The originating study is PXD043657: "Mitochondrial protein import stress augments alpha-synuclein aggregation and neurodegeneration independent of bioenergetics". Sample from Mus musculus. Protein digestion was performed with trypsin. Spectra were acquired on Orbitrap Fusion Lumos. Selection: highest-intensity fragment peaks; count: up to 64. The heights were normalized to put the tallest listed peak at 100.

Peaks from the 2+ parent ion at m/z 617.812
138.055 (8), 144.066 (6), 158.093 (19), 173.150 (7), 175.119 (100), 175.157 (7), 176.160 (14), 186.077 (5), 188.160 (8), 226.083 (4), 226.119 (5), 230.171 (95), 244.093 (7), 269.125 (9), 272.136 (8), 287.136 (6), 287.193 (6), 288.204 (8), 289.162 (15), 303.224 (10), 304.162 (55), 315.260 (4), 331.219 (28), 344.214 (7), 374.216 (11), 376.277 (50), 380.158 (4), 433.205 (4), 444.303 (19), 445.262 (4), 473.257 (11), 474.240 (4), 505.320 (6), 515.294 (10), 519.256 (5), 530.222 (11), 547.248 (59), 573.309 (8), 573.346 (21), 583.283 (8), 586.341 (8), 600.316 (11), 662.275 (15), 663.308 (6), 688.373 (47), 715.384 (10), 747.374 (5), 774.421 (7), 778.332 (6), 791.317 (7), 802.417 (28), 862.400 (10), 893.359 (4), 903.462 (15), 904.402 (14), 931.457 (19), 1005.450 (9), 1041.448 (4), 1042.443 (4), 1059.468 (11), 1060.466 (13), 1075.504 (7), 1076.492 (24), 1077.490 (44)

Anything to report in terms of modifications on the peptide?
Yes, the following: a TMT 6/10/11-plex tag on the N-terminus.

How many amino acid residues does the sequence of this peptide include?
8 residues long.

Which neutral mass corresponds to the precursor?
Using (m/z − 1.00728) × 2, the mass is 1233.609 Da.

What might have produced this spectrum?
- (tmt)-TLEDNEER (0.99)

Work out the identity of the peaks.
y1-17 (158.093) | y1 (175.119) | NE-18 internal (226.083) | cleaved tag (230.171) | NE internal (244.093) | y2-17 (287.136) | a1 (303.224) | y2 (304.162) | b1 (331.219) | y3 (433.205) | b2 (444.303) | y4-17 (530.222) | y4 (547.248) | b3 (573.346) | y5 (662.275) | b4 (688.373) | a5 (774.421) | y6 (791.317) | b5 (802.417) | a6 (903.462) | y7 (904.402) | b6 (931.457)
Likely interfering peptide: (tmt)-LDDSSDQAR (2+, m/z 618.31): y3 (374.216) | b3 (573.309) | y6 (663.308) | b5 (747.374) | y7 (778.332) | b6 (862.400) | y8 (893.359)